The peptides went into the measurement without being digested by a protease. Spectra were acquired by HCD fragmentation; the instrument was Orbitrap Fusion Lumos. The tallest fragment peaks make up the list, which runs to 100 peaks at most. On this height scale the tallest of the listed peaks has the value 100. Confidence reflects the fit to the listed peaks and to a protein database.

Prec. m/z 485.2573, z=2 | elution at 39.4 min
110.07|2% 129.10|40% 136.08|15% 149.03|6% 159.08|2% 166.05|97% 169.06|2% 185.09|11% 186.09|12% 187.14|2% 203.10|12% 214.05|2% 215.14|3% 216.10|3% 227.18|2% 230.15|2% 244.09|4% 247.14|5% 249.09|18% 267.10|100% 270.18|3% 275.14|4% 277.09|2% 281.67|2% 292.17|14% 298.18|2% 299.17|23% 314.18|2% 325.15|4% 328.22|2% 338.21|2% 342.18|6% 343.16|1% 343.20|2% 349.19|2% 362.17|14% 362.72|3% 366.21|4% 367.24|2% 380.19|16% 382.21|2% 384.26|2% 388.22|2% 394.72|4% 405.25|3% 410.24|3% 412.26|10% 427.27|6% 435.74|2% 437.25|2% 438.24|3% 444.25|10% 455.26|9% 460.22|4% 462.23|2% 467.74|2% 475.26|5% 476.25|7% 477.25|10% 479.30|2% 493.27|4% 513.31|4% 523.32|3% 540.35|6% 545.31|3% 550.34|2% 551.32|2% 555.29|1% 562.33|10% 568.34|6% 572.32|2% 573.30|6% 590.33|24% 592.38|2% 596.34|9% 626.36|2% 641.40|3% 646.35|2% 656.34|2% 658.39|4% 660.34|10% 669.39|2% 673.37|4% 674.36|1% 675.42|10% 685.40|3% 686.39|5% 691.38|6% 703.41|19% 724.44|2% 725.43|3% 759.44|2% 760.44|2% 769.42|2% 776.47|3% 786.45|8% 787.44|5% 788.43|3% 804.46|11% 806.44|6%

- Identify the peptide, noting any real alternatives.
  YKGQILTM[+15.9949]
Conf.: very strong

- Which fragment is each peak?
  {"267.10": "y2", "166.05": "y1", "590.33": "b5", "299.17": "internal-GQI", "703.41": "b6", "249.09": "y2-H2O", "380.19": "y3", "136.08": "immonium Y", "292.17": "b2", "362.17": "y3-H2O", "203.10": "y2-CH4SO", "186.09": "internal-GQ", "804.46": "b7", "562.33": "a5", "675.42": "a6", "477.25": "b4", "660.34": "y6-H2O", "412.26": "internal-GQIL", "786.45": "b7-H2O", "476.25": "precursor-H2O^2", "806.44": "y7", "573.30": "b5-NH3", "427.27": "internal-KGQI", "686.39": "b6-NH3", "475.26": "y4-H2O", "460.22": "b4-NH3", "275.14": "b2-NH3", "394.72": "y7-H2O^2", "493.27": "y4", "215.14": "internal-LT", "776.47": "a7", "788.43": "y7-H2O", "685.40": "b6-H2O", "227.18": "internal-IL", "349.19": "b3", "572.32": "b5-H2O", "328.22": "internal-ILT", "314.18": "internal-KGQ", "187.14": "internal-LT-CO"}

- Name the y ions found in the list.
  y1, y2, y3, y4 and y7.